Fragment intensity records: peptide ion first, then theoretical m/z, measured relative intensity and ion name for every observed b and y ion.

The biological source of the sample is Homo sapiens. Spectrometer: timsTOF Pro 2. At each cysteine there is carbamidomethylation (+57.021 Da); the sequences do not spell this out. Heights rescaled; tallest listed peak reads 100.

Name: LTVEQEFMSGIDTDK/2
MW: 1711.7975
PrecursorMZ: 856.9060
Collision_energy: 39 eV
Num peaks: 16
314.21 56 b3
363.19 58 y3
443.25 96 b4
478.21 11 y4
571.31 100 b5
591.30 44 y5
648.32 56 y6
700.35 83 b6
735.35 64 y7
847.42 31 b7
866.39 59 y8
1013.46 88 y9
1142.50 51 y10
1350.62 86 b12
1399.60 65 y12
1498.67 54 y13

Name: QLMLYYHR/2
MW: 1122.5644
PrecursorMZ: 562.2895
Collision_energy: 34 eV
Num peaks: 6
312.18 56 y2
475.24 53 y3
638.30 98 y4
751.39 41 y5
882.43 100 y6
995.51 31 y7

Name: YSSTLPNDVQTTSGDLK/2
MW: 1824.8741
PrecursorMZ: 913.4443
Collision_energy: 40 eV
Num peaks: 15
251.10 73 b2
375.22 65 y3
439.18 61 b4
519.28 44 y5
552.27 42 b5
620.33 34 y6
721.37 66 y7
849.43 100 y8
878.39 7 b8
948.50 54 y9
1063.53 44 y10
1105.52 43 b10
1177.57 18 y11
1274.62 90 y12
1387.71 47 y13